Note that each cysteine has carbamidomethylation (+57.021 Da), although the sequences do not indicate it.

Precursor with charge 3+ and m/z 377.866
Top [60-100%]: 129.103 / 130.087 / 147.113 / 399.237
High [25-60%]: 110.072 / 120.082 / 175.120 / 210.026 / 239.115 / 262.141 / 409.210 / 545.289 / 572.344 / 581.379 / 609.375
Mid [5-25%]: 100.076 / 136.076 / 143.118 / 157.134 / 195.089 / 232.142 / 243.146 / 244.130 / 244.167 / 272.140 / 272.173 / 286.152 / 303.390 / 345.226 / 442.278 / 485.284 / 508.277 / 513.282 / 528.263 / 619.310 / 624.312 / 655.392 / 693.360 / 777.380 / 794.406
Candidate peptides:
1. VTHTGQVFDK: 99%
Modifications: none; Formula: C50H78N14O16; Cleavages seen: 6 of 9; Source protein: NADH dehydrogenase [ubiquinone] iron-sulfur protein 6, mitochondrial (ND-13A, Q9VMU0); Residues: 39-48; Measured neutral mass: 1130.576 Da
Ions assigned:
ion	m/z
imm(H)	110.072
imm(F)	120.082
y1-H2O	129.103
y1-NH3	130.087
y1	147.113
y2-H2O	244.130
y2	262.141
y3	409.210
y4	508.277
y5-NH3	619.310
b6	624.312
y6	693.360
y7-NH3	777.380
y7	794.406

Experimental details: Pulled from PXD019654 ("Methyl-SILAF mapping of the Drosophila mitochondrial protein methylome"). Taxon: Drosophila melanogaster. Enzyme used for proteolysis: trypsin. Precursors were fragmented using HCD.